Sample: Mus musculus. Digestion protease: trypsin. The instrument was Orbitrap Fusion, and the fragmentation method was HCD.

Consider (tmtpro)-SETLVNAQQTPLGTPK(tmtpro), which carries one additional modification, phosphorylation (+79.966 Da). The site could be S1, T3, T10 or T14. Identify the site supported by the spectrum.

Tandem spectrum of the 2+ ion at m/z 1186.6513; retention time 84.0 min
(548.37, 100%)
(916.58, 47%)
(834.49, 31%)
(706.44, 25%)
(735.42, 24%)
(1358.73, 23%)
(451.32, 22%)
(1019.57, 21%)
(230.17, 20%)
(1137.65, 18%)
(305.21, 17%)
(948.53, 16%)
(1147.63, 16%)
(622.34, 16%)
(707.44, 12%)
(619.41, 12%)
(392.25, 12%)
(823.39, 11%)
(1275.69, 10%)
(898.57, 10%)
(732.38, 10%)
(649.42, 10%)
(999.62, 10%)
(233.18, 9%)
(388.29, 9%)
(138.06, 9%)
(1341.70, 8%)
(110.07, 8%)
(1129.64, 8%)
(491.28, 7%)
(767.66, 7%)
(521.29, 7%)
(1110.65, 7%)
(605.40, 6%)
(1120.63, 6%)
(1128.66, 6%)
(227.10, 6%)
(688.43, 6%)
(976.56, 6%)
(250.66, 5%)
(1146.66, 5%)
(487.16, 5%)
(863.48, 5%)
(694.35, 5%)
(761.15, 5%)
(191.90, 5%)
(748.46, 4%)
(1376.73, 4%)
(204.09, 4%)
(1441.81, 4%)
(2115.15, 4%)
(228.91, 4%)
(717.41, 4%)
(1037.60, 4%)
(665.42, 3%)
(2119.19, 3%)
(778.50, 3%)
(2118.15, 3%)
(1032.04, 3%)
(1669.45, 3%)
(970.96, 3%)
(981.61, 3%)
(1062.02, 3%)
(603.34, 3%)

The modified site is T10, giving (tmtpro)-SETLVNAQQT(ph)PLGTPK(tmtpro). When tested against y3+ at 649.42, y4+ at 706.44 and y6+ at 916.58, the placement at T10 holds and the placement at T14 does not. Evidence: b4+ at 735.42, b5+ at 834.49 and b7+ at 1019.57. Fits T10. Does not fit T3. Agreement with b4+ at 735.42, b5+ at 834.49 and b7+ at 1019.57 is found for T10 but not for S1.

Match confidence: 0.90
Ions assigned:
- whole tag, 305.21
- b1+, 392.25
- y1+, 451.32
- b2+, 521.29
- y2+, 548.37
- b3+, 622.34
- y3+, 649.42
- y4-H2O+, 688.43
- y4+, 706.44
- b4-H2O+, 717.41
- b4+, 735.42
- b5+, 834.49
- y6-H2O+, 898.57
- y6+, 916.58
- b6+, 948.53
- y7-H3PO4+, 999.62
- b7+, 1019.57
- parent-H3PO4++, 1137.65
- b8+, 1147.63
- b9+, 1275.69
- b10-H3PO4+, 1358.73